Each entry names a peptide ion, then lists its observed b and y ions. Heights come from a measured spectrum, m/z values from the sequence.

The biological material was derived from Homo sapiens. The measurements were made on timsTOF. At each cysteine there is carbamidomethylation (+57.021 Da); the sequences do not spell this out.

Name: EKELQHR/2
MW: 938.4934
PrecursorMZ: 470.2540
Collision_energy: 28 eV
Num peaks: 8
258.1448 35 b2
312.1779 38 y2
387.1874 34 b3
440.2365 62 y3
553.3205 55 y4
682.3631 100 y5
765.3890 29 b6
810.4581 23 y6

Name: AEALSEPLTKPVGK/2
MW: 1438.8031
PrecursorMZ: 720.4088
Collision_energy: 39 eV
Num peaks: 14
272.1241 56 b3
400.2554 35 y4
472.2402 10 b5
528.3504 10 y5
601.2828 9 b6
629.3981 3 y6
698.3356 35 b7
742.4822 17 y7
839.5349 100 y8
912.4673 21 b9
968.5775 25 y9
1055.6095 8 y10
1168.6936 14 y11
1239.7307 18 y12

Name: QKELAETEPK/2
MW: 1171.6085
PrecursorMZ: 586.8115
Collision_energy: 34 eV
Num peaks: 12
244.1656 69 y2
373.2082 25 y3
386.2034 37 b3
474.2558 38 y4
499.2875 30 b4
570.3246 25 b5
603.2985 44 y5
674.3356 100 y6
787.4196 43 y7
916.4622 32 y8
929.4575 24 b8
1044.5571 17 y9